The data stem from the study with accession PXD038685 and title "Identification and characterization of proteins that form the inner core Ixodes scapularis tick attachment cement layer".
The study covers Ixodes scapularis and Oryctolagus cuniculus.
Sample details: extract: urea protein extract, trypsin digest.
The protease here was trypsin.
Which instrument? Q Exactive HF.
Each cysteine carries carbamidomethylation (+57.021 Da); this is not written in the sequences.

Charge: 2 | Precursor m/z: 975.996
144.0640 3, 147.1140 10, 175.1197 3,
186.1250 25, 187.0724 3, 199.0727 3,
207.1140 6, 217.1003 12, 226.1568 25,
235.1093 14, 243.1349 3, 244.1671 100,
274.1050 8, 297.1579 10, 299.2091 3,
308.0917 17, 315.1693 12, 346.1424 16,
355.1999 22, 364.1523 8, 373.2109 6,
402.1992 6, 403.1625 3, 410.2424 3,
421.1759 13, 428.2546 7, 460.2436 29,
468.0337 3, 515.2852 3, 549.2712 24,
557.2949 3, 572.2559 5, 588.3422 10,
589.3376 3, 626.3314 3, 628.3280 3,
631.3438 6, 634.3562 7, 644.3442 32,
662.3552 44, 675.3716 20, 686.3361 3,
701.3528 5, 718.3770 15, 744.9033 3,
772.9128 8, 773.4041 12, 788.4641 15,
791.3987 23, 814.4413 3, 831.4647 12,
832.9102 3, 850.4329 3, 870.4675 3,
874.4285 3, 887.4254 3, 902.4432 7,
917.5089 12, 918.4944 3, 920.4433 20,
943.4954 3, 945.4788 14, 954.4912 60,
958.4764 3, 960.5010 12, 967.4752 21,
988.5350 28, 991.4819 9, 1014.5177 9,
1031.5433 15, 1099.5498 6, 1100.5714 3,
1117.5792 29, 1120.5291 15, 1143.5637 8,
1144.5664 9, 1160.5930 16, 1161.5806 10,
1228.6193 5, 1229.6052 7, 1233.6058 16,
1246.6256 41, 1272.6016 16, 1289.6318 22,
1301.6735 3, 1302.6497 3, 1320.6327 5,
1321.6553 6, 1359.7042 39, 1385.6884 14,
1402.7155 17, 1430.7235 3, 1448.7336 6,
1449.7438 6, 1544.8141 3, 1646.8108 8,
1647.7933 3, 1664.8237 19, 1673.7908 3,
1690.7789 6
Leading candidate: FSEGKLEEAELSK(carb)SEPK
Chance of being right: 90%
PTMs: carbamylation on K13
Formula: C84H135N21O32
Monoisotopic mass: 1949.9582 Da
Bond coverage: 15 of 16
Order not shown by the fragments: F1-S2
Peaks accounted for: y1 (147.1140) | y2 (244.1671) | y3 (373.2109) | y4 (460.2436) | y5 (631.3438) | y6 (718.3770) | y7 (831.4647) | y8 (960.5010) | y9 (1031.5433) | y10 (1160.5930) | y11 (1289.6318) | y12 (1402.7155) | b2 (235.1093) | b3 (364.1523) | b4 (421.1759) | b5 (549.2712) | b6 (662.3552) | b7 (791.3987) | b8 (920.4433) | b9 (991.4819) | b10 (1120.5291) | b11 (1233.6058) | b12 (1320.6327) | y2-18 (226.1568) | y3-18 (355.1999) | y6-17 (701.3528) | y7-17 (814.4413) | y9-17 (1014.5177) | y10-17 (1143.5637) | y11-17 (1272.6016) | y12-17 (1385.6884) | y15-17^2+ (850.4329) | b2-18 (217.1003) | b3-18 (346.1424) | b4-18 (403.1625) | b6-18 (644.3442) | b15-17 (1690.7789) | a2 (207.1140) | a6 (634.3562) | prec-17^2+ (967.4752) | GK internal (186.1250) | EG internal (187.0724) | LE internal (243.1349) | SEG internal (274.1050) | EGK-18 internal (297.1579) | GKL internal (299.2091) | EGK internal (315.1693) | SEGK internal (402.1992) | EGKL internal (428.2546) | y10-17 isotope (1144.5664)